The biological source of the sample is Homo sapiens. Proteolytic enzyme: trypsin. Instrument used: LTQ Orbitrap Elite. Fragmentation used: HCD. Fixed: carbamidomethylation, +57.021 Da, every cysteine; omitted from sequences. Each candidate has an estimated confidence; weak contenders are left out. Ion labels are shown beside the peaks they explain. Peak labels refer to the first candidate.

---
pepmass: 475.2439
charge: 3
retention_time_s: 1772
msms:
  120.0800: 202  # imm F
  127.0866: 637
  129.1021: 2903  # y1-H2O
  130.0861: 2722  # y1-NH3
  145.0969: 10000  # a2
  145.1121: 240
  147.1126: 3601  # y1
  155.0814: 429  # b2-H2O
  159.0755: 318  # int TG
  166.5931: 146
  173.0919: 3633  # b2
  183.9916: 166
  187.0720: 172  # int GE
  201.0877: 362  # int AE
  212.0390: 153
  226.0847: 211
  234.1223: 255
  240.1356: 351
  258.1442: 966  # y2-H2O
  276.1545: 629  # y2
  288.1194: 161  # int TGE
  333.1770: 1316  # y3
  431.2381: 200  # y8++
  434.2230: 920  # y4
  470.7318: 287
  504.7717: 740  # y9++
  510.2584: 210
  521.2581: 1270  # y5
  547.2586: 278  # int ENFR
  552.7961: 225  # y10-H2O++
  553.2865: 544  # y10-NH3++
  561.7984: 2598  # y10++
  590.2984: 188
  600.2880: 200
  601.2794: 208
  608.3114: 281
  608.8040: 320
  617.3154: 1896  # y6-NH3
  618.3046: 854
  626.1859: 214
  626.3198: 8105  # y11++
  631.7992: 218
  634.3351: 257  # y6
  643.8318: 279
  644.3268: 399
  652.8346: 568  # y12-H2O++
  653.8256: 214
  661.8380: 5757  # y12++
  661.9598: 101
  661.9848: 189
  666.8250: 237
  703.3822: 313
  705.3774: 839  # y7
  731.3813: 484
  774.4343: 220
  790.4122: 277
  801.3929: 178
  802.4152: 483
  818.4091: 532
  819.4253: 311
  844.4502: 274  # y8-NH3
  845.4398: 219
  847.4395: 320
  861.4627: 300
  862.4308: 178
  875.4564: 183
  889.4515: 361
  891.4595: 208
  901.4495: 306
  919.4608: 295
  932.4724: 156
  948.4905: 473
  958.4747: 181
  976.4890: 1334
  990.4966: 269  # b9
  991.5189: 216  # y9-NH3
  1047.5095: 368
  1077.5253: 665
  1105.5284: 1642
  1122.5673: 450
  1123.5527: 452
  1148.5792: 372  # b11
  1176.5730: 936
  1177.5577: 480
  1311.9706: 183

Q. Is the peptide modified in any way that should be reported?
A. Nope.

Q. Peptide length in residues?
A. The peptide is 13 residues long.

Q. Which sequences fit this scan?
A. TAENFRALSTGEK
How sure: 99%
Alternative assignments: none close

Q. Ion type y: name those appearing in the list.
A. y1, y2, y3, y4, y5, y6, y7, y8, y9, y10, y11 and y12.

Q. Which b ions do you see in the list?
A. b2, b9 and b11.

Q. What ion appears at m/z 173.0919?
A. The ion observed at m/z 173.0919 is b2. It represents the first 2 residues (TA), charge 1+.